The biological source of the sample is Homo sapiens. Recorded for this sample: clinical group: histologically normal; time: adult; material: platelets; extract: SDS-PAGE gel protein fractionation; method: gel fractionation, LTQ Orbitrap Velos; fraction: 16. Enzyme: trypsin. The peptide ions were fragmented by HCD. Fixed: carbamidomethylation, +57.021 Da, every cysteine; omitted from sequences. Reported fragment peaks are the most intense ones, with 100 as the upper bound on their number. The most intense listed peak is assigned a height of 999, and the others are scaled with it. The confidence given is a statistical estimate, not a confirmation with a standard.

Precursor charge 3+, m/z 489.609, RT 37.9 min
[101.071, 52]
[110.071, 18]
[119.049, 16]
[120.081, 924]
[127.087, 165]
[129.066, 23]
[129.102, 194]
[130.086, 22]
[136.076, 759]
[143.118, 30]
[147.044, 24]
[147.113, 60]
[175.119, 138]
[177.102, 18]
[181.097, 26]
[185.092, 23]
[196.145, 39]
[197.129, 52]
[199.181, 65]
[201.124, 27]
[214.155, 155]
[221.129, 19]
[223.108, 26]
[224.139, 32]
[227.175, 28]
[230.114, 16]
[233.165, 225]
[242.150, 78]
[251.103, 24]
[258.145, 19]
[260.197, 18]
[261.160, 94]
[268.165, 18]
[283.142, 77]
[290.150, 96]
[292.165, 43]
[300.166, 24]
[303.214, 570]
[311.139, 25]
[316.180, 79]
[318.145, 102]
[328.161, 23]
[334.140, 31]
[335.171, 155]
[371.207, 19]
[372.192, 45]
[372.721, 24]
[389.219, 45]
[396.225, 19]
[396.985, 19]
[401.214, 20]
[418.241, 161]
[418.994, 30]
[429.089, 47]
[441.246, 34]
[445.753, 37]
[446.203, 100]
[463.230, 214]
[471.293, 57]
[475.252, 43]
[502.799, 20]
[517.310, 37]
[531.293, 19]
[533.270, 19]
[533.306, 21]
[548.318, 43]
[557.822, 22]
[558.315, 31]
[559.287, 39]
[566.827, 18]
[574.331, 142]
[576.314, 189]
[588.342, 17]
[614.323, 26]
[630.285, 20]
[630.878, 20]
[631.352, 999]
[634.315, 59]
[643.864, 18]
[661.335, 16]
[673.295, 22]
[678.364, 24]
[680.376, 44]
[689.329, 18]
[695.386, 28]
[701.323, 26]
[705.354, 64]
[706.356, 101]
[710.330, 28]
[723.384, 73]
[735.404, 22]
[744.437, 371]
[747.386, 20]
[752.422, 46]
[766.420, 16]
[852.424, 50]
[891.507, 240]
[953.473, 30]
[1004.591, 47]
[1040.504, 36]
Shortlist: {"(carb)-YKQIFLGGVDKR": "very high, 99%"}
Modified residues: carbamylation on the N-terminus
Cleavages seen: 11 of 11
Precursor neutral mass: 1465.805 Da
Residues the ladder does not order: none
Peak assignments: 175.119 (y1), 303.214 (y2), 418.241 (y3), 517.310 (y4), 574.331 (y5), 631.352 (y6), 316.180 (y6²⁺), 744.437 (y7), 372.721 (y7²⁺), 891.507 (y8), 1004.591 (y9), 502.799 (y9²⁺), 566.827 (y10²⁺), 630.878 (y11²⁺), 335.171 (b2), 463.230 (b3), 576.314 (b4), 723.384 (b5), 401.214 (y3-NH3), 614.323 (y6-NH3), 557.822 (y10-H2O²⁺), 558.315 (y10-NH3²⁺), 318.145 (b2-NH3), 446.203 (b3-NH3), 559.287 (b4-NH3), 706.356 (b5-NH3), 548.318 (a4), 695.386 (a5), 214.155 (QI-CO internal), 233.165 (IF-CO internal), 242.150 (QI internal), 261.160 (IF internal), 389.219 (QIF internal), 101.071 (imm Q), 120.081 (imm F), 136.076 (imm Y)